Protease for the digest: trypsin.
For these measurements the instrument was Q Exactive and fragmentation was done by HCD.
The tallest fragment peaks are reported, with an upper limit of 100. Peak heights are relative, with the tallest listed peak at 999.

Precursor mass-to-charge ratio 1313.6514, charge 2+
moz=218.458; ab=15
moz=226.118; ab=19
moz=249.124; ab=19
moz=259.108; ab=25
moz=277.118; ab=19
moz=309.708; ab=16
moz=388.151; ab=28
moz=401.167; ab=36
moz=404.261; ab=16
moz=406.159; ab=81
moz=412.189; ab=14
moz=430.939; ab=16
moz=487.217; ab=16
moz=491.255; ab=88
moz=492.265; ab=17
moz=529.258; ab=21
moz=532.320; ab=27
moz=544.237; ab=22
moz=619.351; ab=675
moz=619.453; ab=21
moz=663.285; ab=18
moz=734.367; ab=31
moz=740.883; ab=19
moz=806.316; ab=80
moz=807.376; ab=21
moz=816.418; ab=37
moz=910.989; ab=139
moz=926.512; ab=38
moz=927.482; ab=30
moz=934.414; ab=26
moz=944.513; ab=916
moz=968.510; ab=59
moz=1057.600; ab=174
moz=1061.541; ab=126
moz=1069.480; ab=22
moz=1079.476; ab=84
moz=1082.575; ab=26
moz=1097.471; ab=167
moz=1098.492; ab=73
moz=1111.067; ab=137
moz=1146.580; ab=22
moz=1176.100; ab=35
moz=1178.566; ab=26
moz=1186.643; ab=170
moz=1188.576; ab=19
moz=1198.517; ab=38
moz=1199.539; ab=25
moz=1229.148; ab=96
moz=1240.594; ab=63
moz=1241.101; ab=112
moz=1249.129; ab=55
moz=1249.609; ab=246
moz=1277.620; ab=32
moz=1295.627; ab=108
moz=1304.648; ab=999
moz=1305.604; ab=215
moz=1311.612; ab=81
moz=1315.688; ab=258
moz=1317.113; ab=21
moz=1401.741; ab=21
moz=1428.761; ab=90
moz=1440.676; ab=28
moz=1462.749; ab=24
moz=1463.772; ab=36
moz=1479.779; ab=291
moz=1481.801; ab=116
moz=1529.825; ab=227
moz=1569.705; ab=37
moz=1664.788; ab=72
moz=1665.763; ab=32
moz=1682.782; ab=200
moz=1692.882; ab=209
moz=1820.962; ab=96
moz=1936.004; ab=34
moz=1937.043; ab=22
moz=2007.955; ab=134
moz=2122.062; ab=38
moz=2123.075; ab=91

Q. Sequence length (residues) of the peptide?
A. It has 23 residues.

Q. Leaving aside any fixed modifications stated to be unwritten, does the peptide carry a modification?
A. No, there is none to report.

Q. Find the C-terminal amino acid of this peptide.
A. Residue: lysine (K).

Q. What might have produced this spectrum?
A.
1) EFEVGEDKYTIEEIPLDSGATRK (confidence 0.99)

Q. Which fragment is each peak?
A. a2 = 249.124 | b2-H2O = 259.108 | b2 = 277.118 | b3-H2O = 388.151 | internal VGED = 401.167 | y3 = 404.261 | b3 = 406.159 | b4-H2O = 487.217 | y5 = 532.320 | b5-H2O = 544.237 | y6 = 619.351 | y7 = 734.367 | b7 = 806.316 | y16++ = 910.989 | y9-H2O = 926.512 | y9-NH3 = 927.482 | b8 = 934.414 | y9 = 944.513 | y17++ = 968.510 | y10 = 1057.600 | y19++ = 1061.541 | a9 = 1069.480 | b9-H2O = 1079.476 | b9 = 1097.471 | y20++ = 1111.067 | y11 = 1186.643 | b10 = 1198.517 | b22++ = 1240.594 | b22++ M+1 = 1241.101 | y22++ = 1249.129 | precursor-H2O++ = 1304.648 | b11 = 1311.612 | y12 = 1315.688 | y13 = 1428.761 | b12 = 1440.676 | y14 = 1529.825 | b13 = 1569.705 | b14-H2O = 1664.788 | b14-NH3 = 1665.763 | b14 = 1682.782 | y15 = 1692.882 | y16 = 1820.962 | y17 = 1936.004 | b17 = 2007.955 | y19 = 2122.062 | y19 M+1 = 2123.075